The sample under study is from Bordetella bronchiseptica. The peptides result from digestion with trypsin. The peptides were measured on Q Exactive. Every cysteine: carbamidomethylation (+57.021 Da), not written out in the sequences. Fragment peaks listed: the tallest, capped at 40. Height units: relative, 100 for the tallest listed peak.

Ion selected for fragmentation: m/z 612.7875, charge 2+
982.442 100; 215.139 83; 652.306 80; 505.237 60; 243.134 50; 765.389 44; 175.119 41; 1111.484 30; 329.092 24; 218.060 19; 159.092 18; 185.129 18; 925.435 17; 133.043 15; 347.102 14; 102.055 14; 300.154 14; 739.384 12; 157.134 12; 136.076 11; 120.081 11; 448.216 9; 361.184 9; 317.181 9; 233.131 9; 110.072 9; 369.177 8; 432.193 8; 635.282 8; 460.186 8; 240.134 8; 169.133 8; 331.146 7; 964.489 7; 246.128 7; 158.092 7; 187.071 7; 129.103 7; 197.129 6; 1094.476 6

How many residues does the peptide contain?
Length: 11 residues.

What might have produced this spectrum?
- IEGCLFGSGER	99%

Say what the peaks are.
102.055 (E immonium), 120.081 (F immonium), 133.043 (C(cam) immonium), 158.092 (y1-NH3), 175.119 (y1), 187.071 (internal EG), 215.139 (a2), 218.060 (internal GC), 243.134 (b2), 300.154 (b3), 329.092 (internal EGC-H2O), 331.146 (internal GCL), 347.102 (internal EGC), 361.184 (y3), 432.193 (a4), 448.216 (y4), 460.186 (b4), 505.237 (y5), 635.282 (y6-NH3), 652.306 (y6), 765.389 (y7), 982.442 (y9), 1111.484 (y10)

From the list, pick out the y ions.
y1, y3, y4, y5, y6, y7, y9 and y10.

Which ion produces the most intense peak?
The ion at m/z 982.442 is y9, corresponding to the last 9 residues (GCLFGSGER), charge 1+.